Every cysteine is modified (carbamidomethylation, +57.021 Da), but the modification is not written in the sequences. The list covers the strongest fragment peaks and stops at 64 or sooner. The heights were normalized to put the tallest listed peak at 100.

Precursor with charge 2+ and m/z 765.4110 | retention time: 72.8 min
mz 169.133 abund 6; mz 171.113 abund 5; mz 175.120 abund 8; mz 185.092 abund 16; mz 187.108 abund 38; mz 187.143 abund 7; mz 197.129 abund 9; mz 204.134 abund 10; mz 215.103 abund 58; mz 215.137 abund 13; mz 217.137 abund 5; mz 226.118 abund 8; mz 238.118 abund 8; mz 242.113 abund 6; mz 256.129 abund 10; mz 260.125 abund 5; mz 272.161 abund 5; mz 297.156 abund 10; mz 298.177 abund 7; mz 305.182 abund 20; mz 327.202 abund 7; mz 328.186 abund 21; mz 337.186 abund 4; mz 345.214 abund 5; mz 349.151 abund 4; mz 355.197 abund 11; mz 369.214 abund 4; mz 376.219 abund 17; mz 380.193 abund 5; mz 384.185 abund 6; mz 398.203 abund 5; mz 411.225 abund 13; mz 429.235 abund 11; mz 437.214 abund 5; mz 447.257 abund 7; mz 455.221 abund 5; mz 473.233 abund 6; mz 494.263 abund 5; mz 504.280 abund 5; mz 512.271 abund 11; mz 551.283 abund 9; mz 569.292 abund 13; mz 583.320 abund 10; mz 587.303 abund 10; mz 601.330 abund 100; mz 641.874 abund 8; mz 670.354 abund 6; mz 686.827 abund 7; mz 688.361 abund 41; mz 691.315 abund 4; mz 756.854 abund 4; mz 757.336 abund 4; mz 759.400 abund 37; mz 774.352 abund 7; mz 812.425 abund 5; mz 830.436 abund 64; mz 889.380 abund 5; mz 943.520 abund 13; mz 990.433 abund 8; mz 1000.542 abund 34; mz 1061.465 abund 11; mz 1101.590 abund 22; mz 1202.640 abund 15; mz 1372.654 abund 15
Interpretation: DVLTTGIAASPGAATGK (prob. 99%)
Modified residues: none; Chemical formula: C65H112N18O24; Calculated mass: 1528.8097 Da; Error: -1.5 ppm; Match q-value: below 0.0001; Protein: Pyruvate, phosphate dikinase (ppdK, Q5LTQ4); Location: 359-375; Species: Ruegeria pomeroyi
Explained peaks: 171.11 (GI internal), 185.09 (SP internal), 187.11 (a2), 187.14 (LT-CO internal), 197.13 (LT-H2O internal), 204.13 (y2), 215.10 (b2), 215.14 (LT internal), 226.12 (PGA internal), 238.12 (ASP-H2O internal), 242.11 (SPG internal), 256.13 (ASP internal), 260.13 (TTG internal), 272.16 (TGI internal), 297.16 (PGAA internal), 305.18 (y3), 328.19 (b3), 376.22 (y4), 398.20 (PGAAT internal), 411.23 (b4-H2O), 429.24 (b4), 447.26 (y5), 504.28 (y6), 512.27 (b5-H2O), 569.29 (b6-H2O), 583.32 (y7-H2O), 587.30 (b6), 601.33 (y7), 670.35 (y8-H2O), 688.36 (y8), 759.40 (y9), 812.43 (y10-H2O), 830.44 (y10), 943.52 (y11), 1000.54 (y12), 1101.59 (y13), 1202.64 (y14)

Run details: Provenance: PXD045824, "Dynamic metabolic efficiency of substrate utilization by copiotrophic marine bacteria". The study's record names Alteromonas macleodii and Ruegeria pomeroyi DSS-3. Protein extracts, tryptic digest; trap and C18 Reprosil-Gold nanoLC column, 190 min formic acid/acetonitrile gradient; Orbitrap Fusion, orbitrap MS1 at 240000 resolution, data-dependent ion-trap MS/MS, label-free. Recorded for this sample: strain: DSS-3; material: cells; medium: glucose + acetate. Protein digestion was performed with trypsin. Spectra from Orbitrap Fusion.